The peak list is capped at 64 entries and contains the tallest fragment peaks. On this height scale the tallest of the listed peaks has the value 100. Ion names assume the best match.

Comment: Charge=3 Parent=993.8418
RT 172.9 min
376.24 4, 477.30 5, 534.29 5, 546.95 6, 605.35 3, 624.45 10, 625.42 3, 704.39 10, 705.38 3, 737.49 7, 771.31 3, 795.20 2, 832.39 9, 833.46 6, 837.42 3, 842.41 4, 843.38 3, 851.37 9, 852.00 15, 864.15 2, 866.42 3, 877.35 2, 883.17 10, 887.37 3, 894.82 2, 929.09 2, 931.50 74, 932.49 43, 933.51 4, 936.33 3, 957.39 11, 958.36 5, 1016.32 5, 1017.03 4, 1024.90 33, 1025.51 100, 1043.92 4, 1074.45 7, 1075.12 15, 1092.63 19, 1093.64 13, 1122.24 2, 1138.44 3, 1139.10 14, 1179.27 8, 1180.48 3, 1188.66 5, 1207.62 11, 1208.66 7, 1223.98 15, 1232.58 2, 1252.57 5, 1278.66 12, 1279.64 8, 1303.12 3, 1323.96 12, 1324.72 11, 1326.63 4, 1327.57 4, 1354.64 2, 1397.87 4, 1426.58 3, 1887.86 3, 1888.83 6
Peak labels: y1+ +K(+229.16) (376.24) | y2+ +T (477.30) | y3+ +F (624.45) | y4+ +L (737.49) | y7+ +PEE (1092.63) | y7++ (546.95) | y8+ +D (1207.62) | y9+ +A (1278.66) | y16++ (1025.51) | y20++ (1223.98) | b5+ (534.29) | b6+ +A (605.35) | b7+ +V (704.39) | b8+ +Q (832.39) | b9+ +V (931.50) | b12+ +PGM(+15.99) (1232.58) | b16++ (851.37) | b18+ +AD (1887.86) | b21++ +PEE (1122.24) | b23++ +LF (1252.57) | b24++ +T (1303.12) | b16-H2O++ (842.41) | y3+ M+1 (625.42) | b7+ M+1 (705.38) | b8+ M+1 (833.46) | b9+ M+1 (932.49) | y7+ M+1 (1093.64) | y8+ M+1 (1208.66) | y9+ M+1 (1279.64)
Likeliest peptide: (+42.01)-AHSPVAVQVPGM(+15.99)QNNIADPEELFTK(+229.16)
ID confidence: confident
Calculated monoisotopic mass: 2978.5011 Da
Matched intensity: 65%
Cleavages seen: 13 of 24
From protein: Serine/threonine-protein kinase 26 (STK26, Q9P289)
Protein positions: 2-26
Taxon: Homo sapiens

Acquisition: The sample originates from Homo sapiens. Experimental condition: run type: fraction series; strain: Jurkat; material: cells; health: T-cell acute lymphoblastic leukemia cell line; time: 4 hours; tmt channels: vehicle (DMSO) x3, ALV1 1 µM, ALV2 1 µM; fraction: 6. Digestion of the proteins employed trypsin. Acquired on Orbitrap Fusion Lumos with CID. Fragment masses are of low resolution, good to about 0.5 m/z.